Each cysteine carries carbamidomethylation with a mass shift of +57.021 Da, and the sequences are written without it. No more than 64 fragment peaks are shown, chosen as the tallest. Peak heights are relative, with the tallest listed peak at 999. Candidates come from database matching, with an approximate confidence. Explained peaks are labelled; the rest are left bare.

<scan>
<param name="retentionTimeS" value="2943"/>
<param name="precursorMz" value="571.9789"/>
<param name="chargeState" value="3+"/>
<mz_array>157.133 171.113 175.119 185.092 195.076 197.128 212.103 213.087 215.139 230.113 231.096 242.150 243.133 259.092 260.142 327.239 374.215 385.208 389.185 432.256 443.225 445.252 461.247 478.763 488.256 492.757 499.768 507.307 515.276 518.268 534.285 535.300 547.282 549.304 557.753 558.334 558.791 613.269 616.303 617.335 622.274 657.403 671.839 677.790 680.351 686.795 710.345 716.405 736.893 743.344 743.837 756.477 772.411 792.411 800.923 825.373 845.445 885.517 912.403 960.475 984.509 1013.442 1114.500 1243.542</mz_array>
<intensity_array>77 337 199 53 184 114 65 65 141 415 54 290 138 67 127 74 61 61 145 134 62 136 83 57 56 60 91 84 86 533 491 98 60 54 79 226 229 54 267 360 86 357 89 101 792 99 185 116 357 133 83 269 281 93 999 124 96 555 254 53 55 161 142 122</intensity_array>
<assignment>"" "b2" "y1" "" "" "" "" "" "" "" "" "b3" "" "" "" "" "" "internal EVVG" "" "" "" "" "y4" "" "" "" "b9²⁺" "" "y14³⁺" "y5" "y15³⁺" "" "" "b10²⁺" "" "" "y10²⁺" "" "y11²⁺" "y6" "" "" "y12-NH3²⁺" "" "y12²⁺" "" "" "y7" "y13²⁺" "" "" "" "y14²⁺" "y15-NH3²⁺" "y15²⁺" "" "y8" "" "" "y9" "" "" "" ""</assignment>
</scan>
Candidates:
- IGAIKDRDEVVGNATR [confident, 99%]
Mods: none | Precursor mass error: -1.2 ppm | Share of listed intensity explained: 51% | Cleavages seen: 13 of 15 | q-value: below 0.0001 | From protein: Protein RecA (recA, Q5LRU0) | Neutral mass: 1712.915 Da
Probable second peptide in the scan: TQIEETTSDYDREK [z=3] - b2 230.113, y3 432.256, y4 547.282, y5 710.345, y6 825.373, y7 912.403, y9 1114.500, y10 1243.542

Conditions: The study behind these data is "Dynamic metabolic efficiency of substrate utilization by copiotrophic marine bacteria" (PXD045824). The study's record names Alteromonas macleodii and Ruegeria pomeroyi DSS-3. The sample: strain: DSS-3; material: cells; medium: acetate. Protease for the digest: trypsin. Which instrument? Orbitrap Fusion.